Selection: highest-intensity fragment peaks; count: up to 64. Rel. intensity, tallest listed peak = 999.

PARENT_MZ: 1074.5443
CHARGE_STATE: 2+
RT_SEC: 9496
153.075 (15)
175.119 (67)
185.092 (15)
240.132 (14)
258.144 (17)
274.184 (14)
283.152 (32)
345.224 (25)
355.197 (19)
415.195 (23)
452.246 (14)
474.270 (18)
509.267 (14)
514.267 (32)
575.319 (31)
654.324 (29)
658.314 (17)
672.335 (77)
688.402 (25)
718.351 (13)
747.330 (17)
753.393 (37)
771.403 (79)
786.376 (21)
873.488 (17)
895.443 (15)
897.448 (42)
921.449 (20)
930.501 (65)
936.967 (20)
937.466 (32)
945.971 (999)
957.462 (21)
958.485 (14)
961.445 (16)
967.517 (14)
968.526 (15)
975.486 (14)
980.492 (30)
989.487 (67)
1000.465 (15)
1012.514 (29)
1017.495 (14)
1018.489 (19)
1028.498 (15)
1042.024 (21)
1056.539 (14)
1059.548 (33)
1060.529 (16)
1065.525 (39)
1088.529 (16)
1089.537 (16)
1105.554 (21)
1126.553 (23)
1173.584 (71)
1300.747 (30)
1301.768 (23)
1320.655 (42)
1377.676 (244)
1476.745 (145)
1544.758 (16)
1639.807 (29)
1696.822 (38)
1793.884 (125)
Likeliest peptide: IGSPPGYVGFNEGGQLTEAVR
Confidence: 99%
PTMs: none
Chemical formula: C95H146N26O31
Matched intensity: 84%
Measured neutral mass: 2147.074 Da
Residues whose order the peaks leave open: I1-G2, G14-Q15
Assignments:
  175.119 y1
  185.092 internal-SP
  240.132 b3-H2O
  258.144 b3
  274.184 y2
  345.224 y3
  355.197 b4
  415.195 internal-PPGY
  452.246 b5
  474.270 y4
  509.267 b6
  514.267 internal-PPGYV
  575.319 y5
  654.324 b7-H2O
  672.335 b7
  688.402 y6
  753.393 b8-H2O
  771.403 b8
  873.488 y8
  897.448 y17++
  930.501 y9
  936.967 y18-H2O++
  937.466 y18-NH3++
  945.971 y18++
  975.486 b10
  980.492 y19-H2O++
  989.487 y19++
  1059.548 y10
  1065.525 p-H2O++
  1089.537 b11
  1173.584 y11
  1320.655 y12
  1377.676 y13
  1476.745 y14
  1639.807 y15
  1696.822 y16
  1793.884 y17

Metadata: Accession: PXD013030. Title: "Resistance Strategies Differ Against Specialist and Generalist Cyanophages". Recorded for this sample: organism: Synechococcus; treatment: cyanophage infection. Digest: trypsin. The measurements used Q Exactive as the mass spectrometer and HCD for fragmentation.